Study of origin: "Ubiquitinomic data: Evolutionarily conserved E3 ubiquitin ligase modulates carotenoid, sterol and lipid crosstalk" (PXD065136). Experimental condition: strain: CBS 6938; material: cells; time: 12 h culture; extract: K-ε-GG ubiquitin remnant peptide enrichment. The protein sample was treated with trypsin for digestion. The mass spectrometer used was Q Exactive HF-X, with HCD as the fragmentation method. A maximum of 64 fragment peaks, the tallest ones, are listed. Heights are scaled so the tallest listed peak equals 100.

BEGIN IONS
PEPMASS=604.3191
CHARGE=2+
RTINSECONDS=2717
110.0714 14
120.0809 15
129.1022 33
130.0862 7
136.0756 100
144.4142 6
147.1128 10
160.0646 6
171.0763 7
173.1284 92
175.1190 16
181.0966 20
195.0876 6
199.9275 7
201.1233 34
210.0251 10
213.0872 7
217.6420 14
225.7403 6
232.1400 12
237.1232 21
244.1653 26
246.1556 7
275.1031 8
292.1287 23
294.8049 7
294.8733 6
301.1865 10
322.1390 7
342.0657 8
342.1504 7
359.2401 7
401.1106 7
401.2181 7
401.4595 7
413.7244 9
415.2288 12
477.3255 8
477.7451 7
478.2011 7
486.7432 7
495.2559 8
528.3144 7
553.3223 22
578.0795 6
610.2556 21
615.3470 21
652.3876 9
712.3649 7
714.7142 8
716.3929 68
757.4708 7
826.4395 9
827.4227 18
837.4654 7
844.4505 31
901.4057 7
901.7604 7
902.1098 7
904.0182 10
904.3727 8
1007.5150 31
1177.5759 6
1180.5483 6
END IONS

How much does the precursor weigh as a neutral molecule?
Computed: 1206.624 Da. Method: (m/z − 1.00728) × 2.

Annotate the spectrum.
129.1022 (y(1)-H2O), 130.0862 (y(1)-NH3), 136.0756 (immonium Y), 147.1128 (y(1)), 173.1284 (a(2)), 201.1233 (b(2)), 244.1653 (y(2)), 292.1287 (internal YQ), 301.1865 (y(3)), 413.7244 (y(8)-H2O²⁺), 415.2288 (y(4)), 495.2559 (y(9)-H2O²⁺), 528.3144 (y(5)), 615.3470 (y(6)), 716.3929 (y(7)), 826.4395 (y(8)-H2O), 827.4227 (y(8)-NH3), 844.4505 (y(8)), 1007.5150 (y(9))

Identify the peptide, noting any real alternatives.
SLYQTSLNGPK
Confidence: 99%

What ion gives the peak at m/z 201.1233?
m/z 201.1233 represents b(2), namely the first 2 residues (SL), charge 1+.

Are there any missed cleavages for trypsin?
None present.